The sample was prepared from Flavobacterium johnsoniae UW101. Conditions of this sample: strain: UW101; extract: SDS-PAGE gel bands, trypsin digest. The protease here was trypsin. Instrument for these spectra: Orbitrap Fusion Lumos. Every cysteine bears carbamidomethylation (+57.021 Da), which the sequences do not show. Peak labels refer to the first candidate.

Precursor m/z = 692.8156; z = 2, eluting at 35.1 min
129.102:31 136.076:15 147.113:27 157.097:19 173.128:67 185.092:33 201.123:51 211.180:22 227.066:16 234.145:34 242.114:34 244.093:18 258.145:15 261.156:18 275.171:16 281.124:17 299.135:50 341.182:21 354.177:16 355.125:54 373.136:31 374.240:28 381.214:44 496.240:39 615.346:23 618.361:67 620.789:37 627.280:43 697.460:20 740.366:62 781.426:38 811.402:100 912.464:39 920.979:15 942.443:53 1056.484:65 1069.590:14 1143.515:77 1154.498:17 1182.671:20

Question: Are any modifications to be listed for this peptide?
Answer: Nope.

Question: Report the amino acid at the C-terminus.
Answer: Residue: lysine (K).

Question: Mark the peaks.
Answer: y1 +K (147.113) | y2 +S (234.145) | y3 +F (381.214) | y4 +D (496.240) | y5 +M (627.280) | y6 +L (740.366) | y7 +A (811.402) | y8 +M (942.443) | y9 +N (1056.484) | y10 +S (1143.515) | y11++ +P (620.789) | b3 +GSP (242.114) | y1-H2O (129.102) | int(SP-CO) (157.097) | int(SP) (185.092) | int(PSN-H2O) (281.124) | int(PSN) (299.135)

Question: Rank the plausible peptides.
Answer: GSPSNMALMDFSK
How sure: firm, 99%

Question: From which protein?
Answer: Hypothetical lipoprotein (Fjoh_0823, A5FLQ8), residues 265 to 277.

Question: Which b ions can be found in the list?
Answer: b3.

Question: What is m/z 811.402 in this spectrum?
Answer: Ion: y7. m/z: 811.402. Corresponds to the last 7 residues (ALMDFSK), charge 1+.